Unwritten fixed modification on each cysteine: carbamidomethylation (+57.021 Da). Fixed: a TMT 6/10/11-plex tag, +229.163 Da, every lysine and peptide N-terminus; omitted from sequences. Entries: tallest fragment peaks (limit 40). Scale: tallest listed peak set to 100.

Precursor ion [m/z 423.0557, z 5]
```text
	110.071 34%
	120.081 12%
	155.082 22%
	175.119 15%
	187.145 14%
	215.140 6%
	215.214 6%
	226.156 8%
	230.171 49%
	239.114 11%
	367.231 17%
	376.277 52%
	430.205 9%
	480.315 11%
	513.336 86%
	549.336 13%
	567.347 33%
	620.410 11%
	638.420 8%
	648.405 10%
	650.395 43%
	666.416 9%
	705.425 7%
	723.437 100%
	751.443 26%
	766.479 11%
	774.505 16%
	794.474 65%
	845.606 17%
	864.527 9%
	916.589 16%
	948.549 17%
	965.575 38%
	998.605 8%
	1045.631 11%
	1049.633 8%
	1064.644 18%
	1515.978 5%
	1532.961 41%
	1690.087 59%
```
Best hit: HLSVGAPGVVTITHHK (99%)
Modified residues: only the fixed ones
Chemical formula: C90[13C]8H161N25[15N]2O24
Calculated mass: 2110.2417 Da
Bond coverage: 14 of 15
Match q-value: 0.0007
Protein: Oxysterol-binding protein-related protein 10 (OSBPL10, Q9BXB5)
Taxon: Homo sapiens
Precursor neutral mass: 2110.242 Da
Order not shown by the fragments: P7-G8
Annotated peaks: 110.071 -> immonium H | 155.082 -> PG internal | 187.145 -> TI-CO internal | 215.140 -> TI internal | 230.171 -> whole tag | 239.114 -> TH internal | 367.231 -> b1 | 376.277 -> y1 | 480.315 -> b2 | 513.336 -> y2 | 549.336 -> b3-H2O | 567.347 -> b3 | 638.420 -> a4 | 648.405 -> b4-H2O | 650.395 -> y3 | 666.416 -> b4 | 705.425 -> b5-H2O | 723.437 -> b5 | 751.443 -> y4 | 766.479 -> a6 | 794.474 -> b6 | 864.527 -> y5 | 948.549 -> b8 | 965.575 -> y6 | 1064.644 -> y7

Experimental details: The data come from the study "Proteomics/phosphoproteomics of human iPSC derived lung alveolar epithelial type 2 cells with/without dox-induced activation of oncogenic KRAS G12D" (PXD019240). The sample was sourced from Homo sapiens. The sample: strain: iPSC line with NKX2-1 GFP and SFTPC tdTomato reporters; material: iPSC-derived alveolar epithelial type 2 cells; genotype: doxycycline-inducible KRAS G12D in AAVS1; extract: whole proteome; tmt mix: doxycycline vs vehicle. The digesting enzyme was trypsin. Analysis was carried out on Q Exactive HF-X. Fragments with a clear isotope pattern were recalculated as singly charged ions.